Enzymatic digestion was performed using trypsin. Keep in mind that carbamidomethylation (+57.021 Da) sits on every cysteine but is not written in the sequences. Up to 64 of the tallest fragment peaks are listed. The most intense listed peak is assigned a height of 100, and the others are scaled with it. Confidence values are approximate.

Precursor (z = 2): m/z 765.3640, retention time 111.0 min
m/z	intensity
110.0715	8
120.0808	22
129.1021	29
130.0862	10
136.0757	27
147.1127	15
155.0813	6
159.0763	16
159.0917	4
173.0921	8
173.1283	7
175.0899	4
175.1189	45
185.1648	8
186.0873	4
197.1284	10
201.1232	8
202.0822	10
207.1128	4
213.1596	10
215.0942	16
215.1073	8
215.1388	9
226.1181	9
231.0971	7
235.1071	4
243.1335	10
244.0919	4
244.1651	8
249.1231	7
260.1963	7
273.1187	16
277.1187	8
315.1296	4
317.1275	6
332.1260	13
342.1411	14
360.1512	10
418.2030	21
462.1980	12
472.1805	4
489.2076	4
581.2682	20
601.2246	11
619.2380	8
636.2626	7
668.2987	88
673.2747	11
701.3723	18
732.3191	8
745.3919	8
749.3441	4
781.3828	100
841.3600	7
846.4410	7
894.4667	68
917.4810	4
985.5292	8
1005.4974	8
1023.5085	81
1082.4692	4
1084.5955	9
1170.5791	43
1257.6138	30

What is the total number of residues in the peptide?
14 residues in total.

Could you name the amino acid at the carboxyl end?
Arginine [R].

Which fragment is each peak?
{"F immonium": 120.0808, "Y immonium": 136.0757, "b2": 159.0763, "internal-IS-CO": 173.1283, "y1": 175.1189, "internal-IS": 201.1232, "internal-GAD": 244.0919, "internal-TF": 249.1231, "b3": 273.1187, "y4": 418.2030, "y5": 581.2682, "b6-NH3": 619.2380, "b6": 636.2626, "y6": 668.2987, "b7-NH3": 732.3191, "b7": 749.3441, "y7": 781.3828, "y8": 894.4667, "y11": 1257.6138}

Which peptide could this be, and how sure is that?
TGNTFDIISYGADR
P(correct): 0.99

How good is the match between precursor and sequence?
Calculation gives m/z 765.3652, hence an error of -1.5 ppm.

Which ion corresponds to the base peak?
m/z 781.3828 is assigned as y7, that is, the last 7 residues (ISYGADR), charge 1+.